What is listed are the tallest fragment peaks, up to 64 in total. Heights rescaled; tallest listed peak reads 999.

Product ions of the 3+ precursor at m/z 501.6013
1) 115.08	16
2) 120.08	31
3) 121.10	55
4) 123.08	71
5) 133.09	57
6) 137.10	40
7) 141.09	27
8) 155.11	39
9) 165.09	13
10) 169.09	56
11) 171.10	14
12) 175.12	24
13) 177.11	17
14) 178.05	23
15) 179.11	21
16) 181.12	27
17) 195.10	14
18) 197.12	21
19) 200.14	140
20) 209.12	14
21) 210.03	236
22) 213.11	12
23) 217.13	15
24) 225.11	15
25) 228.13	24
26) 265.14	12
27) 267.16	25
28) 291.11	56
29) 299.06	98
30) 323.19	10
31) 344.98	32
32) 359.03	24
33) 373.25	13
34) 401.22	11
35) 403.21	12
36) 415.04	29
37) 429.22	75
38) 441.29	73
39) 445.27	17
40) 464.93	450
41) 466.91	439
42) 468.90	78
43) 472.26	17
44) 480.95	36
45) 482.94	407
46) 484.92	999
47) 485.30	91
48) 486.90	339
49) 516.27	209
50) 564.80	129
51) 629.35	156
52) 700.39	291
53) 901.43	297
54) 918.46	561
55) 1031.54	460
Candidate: NIFPIW[Dioxidation]ALGHFR
Reliability: fairly high
Formula: C73H103N19O16
Calculated monoisotopic mass: 1501.7830 Da
Precursor mass error: -0.6 ppm
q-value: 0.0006
Protein match: Terpene cyclase/mutase family member (CHLRE_01g011100v5, A0A2K3E5J2)
Protein positions: 749-760
Organism: Chlamydomonas reinhardtii
Observed mass: 1501.782 Da
Residues the ladder does not order: N1-I2, G9-F11
Peak identities:
120.08,imm. F
175.12,y1
200.14,a2
228.13,b2
429.22,int(PIW[Dioxidation])
472.26,b4
516.27,y4
564.80,y9²⁺
629.35,y5
700.39,y6
901.43,y7-NH3
918.46,y7
1031.54,y8

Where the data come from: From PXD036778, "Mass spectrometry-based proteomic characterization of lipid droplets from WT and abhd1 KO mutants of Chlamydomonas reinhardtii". The sample was sourced from Chlamydomonas reinhardtii. Lipid droplets isolated by sucrose gradient flotation from French-press lysed N-starved cells, detergent and salt washed, trypsin digested, nanoLC-MS/MS on Q Exactive HF, label-free. Recorded for this sample: material: isolated lipid droplets; treatment: nitrogen starvation; genotype: abhd1-2 knockout. The proteins had been digested by trypsin. Instrument for these spectra: Q Exactive HF.